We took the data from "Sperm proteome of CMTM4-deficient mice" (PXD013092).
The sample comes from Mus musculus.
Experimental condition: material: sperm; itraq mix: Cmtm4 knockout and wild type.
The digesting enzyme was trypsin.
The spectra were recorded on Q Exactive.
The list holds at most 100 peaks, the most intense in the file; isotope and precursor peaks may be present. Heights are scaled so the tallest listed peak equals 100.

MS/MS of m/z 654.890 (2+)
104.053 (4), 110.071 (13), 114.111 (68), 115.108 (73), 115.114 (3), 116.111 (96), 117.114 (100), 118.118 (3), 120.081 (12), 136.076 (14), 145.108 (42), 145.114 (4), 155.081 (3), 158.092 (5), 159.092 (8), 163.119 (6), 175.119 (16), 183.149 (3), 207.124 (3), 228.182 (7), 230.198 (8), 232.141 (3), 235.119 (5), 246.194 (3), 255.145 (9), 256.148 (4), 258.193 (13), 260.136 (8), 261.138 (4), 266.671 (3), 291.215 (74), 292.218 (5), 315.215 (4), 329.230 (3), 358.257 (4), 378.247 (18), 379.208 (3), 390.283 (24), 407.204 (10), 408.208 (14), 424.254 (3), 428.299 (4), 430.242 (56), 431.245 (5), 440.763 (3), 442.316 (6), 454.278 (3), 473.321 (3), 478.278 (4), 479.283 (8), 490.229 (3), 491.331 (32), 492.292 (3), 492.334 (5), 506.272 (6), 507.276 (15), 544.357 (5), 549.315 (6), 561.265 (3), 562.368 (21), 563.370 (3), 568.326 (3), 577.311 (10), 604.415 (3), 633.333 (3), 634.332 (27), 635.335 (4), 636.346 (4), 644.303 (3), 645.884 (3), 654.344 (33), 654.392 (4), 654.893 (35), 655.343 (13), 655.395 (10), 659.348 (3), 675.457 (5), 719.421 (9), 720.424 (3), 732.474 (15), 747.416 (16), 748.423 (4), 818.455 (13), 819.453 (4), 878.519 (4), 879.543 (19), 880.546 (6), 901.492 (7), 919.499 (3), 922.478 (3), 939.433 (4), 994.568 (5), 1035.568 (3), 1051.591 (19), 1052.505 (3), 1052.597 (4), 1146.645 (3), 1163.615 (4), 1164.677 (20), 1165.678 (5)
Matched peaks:
reporter ion: 114.111
reporter ion: 115.108
reporter ion: 115.114
reporter ion: 116.111
reporter ion: 117.114
reporter ion isotope: 118.118
imm F: 120.081
cleaved tag: 145.108
a1: 230.198
b1: 258.193
y1: 291.215
y1 isotope: 292.218
b2: 315.215
y2: 390.283
b3: 430.242
b3 isotope: 431.245
y3-H2O: 473.321
y3: 491.331
y3 isotope: 492.334
y4-H2O: 544.357
a4: 549.315
y4: 562.368
y4 isotope: 563.370
b4: 577.311
b5: 634.332
b5 isotope: 635.335
precursor-H2O²⁺: 645.884
precursor²⁺: 654.893
precursor²⁺ isotope: 655.395
y5: 675.457
a6: 719.421
a6 isotope: 720.424
y6: 732.474
b6: 747.416
b6 isotope: 748.423
b7: 818.455
b7 isotope: 819.453
y7: 879.543
y7 isotope: 880.546
b8-H2O: 901.492
b8: 919.499
y8: 994.568
y9: 1051.591
y9 isotope: 1052.597
Putative peptide: [iTRAQ4plex]-IGDFGLATVK[iTRAQ4plex], 0.99
Modified residues: an iTRAQ 4-plex tag on the N-terminus and an iTRAQ 4-plex tag on K10
Molecular formula: C55[13C]6H101N13[15N]2O16
Explained intensity: 71%
Bond coverage: 9 of 9
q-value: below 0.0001
Observed mass: 1307.765 Da